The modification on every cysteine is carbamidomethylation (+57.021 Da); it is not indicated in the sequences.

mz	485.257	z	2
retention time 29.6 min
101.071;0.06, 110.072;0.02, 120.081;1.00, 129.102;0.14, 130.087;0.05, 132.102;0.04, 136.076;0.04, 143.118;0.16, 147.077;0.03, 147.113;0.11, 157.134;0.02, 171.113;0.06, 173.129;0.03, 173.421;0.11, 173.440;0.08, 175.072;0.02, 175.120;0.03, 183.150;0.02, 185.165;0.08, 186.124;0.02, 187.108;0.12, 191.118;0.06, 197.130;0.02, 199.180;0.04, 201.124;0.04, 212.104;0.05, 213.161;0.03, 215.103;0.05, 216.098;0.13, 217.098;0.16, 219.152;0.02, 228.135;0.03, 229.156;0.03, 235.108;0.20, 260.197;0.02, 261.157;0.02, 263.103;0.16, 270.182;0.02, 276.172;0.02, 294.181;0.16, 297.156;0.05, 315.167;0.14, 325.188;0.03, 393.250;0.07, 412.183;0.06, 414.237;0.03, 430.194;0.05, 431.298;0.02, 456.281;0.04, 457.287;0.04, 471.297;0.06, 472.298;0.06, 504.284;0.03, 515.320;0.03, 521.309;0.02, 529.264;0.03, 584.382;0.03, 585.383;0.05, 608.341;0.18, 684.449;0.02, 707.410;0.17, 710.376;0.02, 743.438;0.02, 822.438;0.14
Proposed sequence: FDVSQVFK [0.99]
Formula: C46H68N10O13; Theoretical neutral mass: 968.4967 Da; Intensity explained: 64%; Backbone bonds with an ion: 7 of 7; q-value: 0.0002
Explained peaks: y1 (147.113), y2 (294.181), y3 (393.250), y4 (521.309), y4^2 (261.157), y5 (608.341), y6 (707.410), y7 (822.438), b2 (263.103), y1-H2O (129.102), y1-NH3 (130.087), y2-H2O (276.172), y4-NH3 (504.284), a2 (235.108), int(VS) (187.108), int(DV) (215.103), int(SQ) (216.098), int(QV) (228.135), int(VSQ-H2O) (297.156), int(VSQ) (315.167), int(VSQV) (414.237), int(DVSQ) (430.194), immonium Q (101.071), immonium F (120.081)

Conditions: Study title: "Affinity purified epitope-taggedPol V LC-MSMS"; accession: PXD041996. Sample source (organism): Arabidopsis thaliana. Conditions of this sample: strain: T87 cell line; material: cultured cells; genotype: stably expressing 3xFLAG-10xHis-NRPE1 and GFP; extract: anti-FLAG affinity purified Pol V complex; medium: JPL3 medium. Peptides were generated by digestion with trypsin. Peptides were fragmented with HCD and the spectra were recorded on Q Exactive.